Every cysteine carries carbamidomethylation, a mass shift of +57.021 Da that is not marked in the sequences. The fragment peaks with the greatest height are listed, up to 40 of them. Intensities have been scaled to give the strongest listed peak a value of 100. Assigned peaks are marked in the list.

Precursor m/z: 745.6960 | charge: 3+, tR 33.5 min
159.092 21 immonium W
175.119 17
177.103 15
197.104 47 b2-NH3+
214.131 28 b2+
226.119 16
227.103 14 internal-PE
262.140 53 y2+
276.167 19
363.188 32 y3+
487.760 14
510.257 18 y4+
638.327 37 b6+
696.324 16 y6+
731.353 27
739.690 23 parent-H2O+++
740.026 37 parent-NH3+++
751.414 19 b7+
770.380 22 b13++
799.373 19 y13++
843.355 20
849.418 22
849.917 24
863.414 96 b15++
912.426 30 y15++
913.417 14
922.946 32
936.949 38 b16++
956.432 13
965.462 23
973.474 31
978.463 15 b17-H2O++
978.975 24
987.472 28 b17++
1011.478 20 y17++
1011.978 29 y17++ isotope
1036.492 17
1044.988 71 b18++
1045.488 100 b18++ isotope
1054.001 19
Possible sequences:
#1 GRPTPEITWSREEGEFTDK: 0.99
Modifications: none
Backbone bonds with an ion: 9 of 18
Order not fixed by the main ion series: G1-R2, P3-T4, P5-E6, T8-E13, G14-E15

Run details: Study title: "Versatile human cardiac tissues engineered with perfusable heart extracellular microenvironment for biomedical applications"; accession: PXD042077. This sample is of Sus scrofa domesticus origin. Sample conditions: material: decellularized heart extracellular matrix hydrogel. Protein digestion was performed with trypsin. Instrument used: Q Exactive HF. Fragmentation used: HCD.